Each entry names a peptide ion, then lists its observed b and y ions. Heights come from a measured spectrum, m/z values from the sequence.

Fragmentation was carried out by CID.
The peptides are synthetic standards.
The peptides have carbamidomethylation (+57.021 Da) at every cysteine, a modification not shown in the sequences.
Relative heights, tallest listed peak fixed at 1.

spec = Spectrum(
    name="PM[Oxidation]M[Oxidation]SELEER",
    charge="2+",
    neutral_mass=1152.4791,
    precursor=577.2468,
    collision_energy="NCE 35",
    peak_mz=[175.119,245.095,304.162,392.131,433.204,455.203,479.163,528.720,546.288,608.205,675.331,721.290,762.363,850.332,909.398,979.375,1056.434],
    h=[0.030,0.130,0.230,0.050,0.080,0.020,0.020,0.190,1.000,0.060,0.060,0.030,0.160,0.120,0.310,0.040,0.030],
    assignment=["y(1)","b(2)","y(2)","b(3)","y(3)","y(7)++","b(4)","y(8)++","y(4)","b(5)","y(5)","b(6)","y(6)","b(7)","y(7)","b(8)","y(8)"]
)

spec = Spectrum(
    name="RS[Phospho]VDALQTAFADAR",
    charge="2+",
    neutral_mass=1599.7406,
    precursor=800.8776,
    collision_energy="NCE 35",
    peak_mz=[246.156,324.107,361.183,376.190,423.175,425.695,432.220,440.220,476.218,496.762,532.280,538.202,579.289,589.794,609.239,620.790,639.328,650.326,678.303,713.822,722.323,850.382,879.432,951.430,992.516,1022.467,1063.553,1169.535,1178.580,1240.572,1277.648,1355.599,1426.636,1444.647],
    h=[0.750,0.080,0.070,0.030,0.060,0.040,0.130,0.640,0.010,0.030,0.030,0.470,0.250,0.060,0.160,0.080,0.010,0.150,0.950,0.140,0.320,0.200,0.330,0.010,0.270,0.060,1.000,0.100,0.220,0.110,0.100,0.720,0.060,0.020],
    assignment=["y(2)","b(2)","y(3)","y(7)++","b(3)","b(7)++","y(4)","y(8)++","b(8)++","y(9)++","y(10)++","b(4)","y(5)","y(11)++","b(5)","b(11)++","y(12)++","y(6)","b(12)++","b(13)++","b(6)","b(7)","y(8)","b(8)","y(9)","b(9)","y(10)","b(10)","y(11)","b(11)","y(12)","b(12)","b(13)","y(13)"]
)

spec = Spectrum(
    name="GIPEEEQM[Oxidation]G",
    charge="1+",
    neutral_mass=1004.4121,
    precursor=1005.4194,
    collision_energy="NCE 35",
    peak_mz=[351.133,480.176,655.293,783.352,835.314,930.387],
    h=[0.020,0.010,0.010,0.060,1.000,0.190],
    assignment=["y(3)","y(4)","b(6)","b(7)","y(7)","b(8)"]
)

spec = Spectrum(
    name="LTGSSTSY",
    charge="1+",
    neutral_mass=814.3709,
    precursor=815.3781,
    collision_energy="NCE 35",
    peak_mz=[269.113,359.193,370.161,446.225,457.193,544.225,547.272,601.246,634.304,702.294],
    h=[0.077,0.231,0.077,0.256,0.205,0.154,0.564,0.615,1.000,0.231],
    assignment=["y(2)","b(4)","y(3)","b(5)","y(4)","y(5)","b(6)","y(6)","b(7)","y(7)"]
)

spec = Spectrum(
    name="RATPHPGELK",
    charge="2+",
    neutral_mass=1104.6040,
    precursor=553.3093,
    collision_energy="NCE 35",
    peak_mz=[260.197,272.160,282.156,329.193,359.193,389.239,423.714,426.246,446.261,475.259,480.257,543.314,563.305,660.358,717.379,777.425,846.422,949.510,959.506],
    h=[0.130,0.020,0.010,0.040,0.040,0.030,0.590,0.050,0.120,0.150,0.500,1.000,0.880,0.040,0.050,0.060,0.330,0.030,0.120],
    assignment=["y(2)","y(5)++","b(5)++","b(3)","b(7)++","y(3)","b(8)++","b(4)","y(4)","y(9)++","b(9)++","y(5)","b(5)","b(6)","b(7)","y(7)","b(8)","y(9)","b(9)"]
)

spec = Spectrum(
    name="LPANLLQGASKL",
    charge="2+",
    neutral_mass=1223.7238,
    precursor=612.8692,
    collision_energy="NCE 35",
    peak_mz=[211.144,260.197,282.181,347.229,396.224,418.266,472.282,475.287,507.801,509.308,547.322,556.327,603.346,622.392,716.430,750.451,807.472,829.514,878.509,943.557,965.541,1014.594,1093.636,1111.647],
    h=[0.050,0.050,0.040,0.130,0.130,0.040,0.060,0.260,0.040,0.200,0.280,1.000,0.150,0.070,0.430,0.160,0.040,0.160,0.190,0.220,0.170,0.280,0.040,0.090],
    assignment=["b(2)","y(2)","b(3)","y(3)","b(4)","y(4)","y(9)++","y(5)","y(10)++","b(5)","b(11)++","y(11)++","y(6)","b(6)","y(7)","b(7)","b(8)","y(8)","b(9)","y(9)","b(10)","y(10)","b(11)","y(11)"]
)

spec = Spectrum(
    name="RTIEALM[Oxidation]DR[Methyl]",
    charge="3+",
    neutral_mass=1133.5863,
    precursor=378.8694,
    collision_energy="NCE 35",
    peak_mz=[189.135,226.102,250.645,258.156,282.644,286.164,304.162,318.163,342.706,371.240,416.223,439.226,451.197,473.737,489.750,500.283,564.281,571.320,635.318,684.404],
    h=[0.050,0.070,0.060,0.020,0.250,0.150,0.220,0.280,0.270,0.180,0.220,0.020,1.000,0.020,0.040,0.230,0.130,0.740,0.080,0.050],
    assignment=["y(1)","y(3)++","b(4)++","b(2)","y(4)++","b(5)++","y(2)","y(5)++","b(6)++","b(3)","b(7)++","y(7)++","y(3)","b(8)++","y(8)++","b(4)","y(4)","b(5)","y(5)","b(6)"]
)

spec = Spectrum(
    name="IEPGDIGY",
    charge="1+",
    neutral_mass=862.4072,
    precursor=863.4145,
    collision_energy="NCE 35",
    peak_mz=[512.235,621.288,625.319,682.341],
    h=[0.010,1.000,0.100,0.060],
    assignment=["b(5)","y(6)","b(6)","b(7)"]
)